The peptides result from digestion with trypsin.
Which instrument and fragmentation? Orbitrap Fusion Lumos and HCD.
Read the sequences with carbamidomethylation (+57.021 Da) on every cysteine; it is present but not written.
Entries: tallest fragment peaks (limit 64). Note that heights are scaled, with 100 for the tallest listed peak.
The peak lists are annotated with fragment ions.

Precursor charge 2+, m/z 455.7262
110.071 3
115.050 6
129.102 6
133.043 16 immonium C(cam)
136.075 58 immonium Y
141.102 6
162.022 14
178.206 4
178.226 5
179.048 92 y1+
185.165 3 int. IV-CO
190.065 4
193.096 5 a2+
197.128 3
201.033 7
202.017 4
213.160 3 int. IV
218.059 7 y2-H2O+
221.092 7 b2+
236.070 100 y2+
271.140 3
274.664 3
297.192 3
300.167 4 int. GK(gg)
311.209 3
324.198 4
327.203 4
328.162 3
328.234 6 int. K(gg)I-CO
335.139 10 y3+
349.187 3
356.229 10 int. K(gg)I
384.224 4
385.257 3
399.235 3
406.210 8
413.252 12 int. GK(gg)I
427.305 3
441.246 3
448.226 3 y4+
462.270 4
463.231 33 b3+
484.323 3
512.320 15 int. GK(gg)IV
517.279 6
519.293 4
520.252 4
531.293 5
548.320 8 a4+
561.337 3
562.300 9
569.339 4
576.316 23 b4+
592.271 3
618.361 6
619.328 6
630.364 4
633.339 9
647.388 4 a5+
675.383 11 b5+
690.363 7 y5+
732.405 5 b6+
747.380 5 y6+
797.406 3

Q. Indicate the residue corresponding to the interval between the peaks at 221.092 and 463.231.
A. Taking the difference yields 242.139, in agreement with lysine (K) with a diglycine remnant of ubiquitin, residue mass 242.138.

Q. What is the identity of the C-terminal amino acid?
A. That is cysteine (C).

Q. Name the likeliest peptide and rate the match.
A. YGK(gg)IVGC
Estimated probability: 99%
Lower-ranked matches: -

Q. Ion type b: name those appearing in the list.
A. b2, b3, b4, b5 and b6.

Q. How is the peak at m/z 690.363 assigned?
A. m/z 690.363 is due to y5+, that is, the last 5 residues (KIVGC), charge 1+.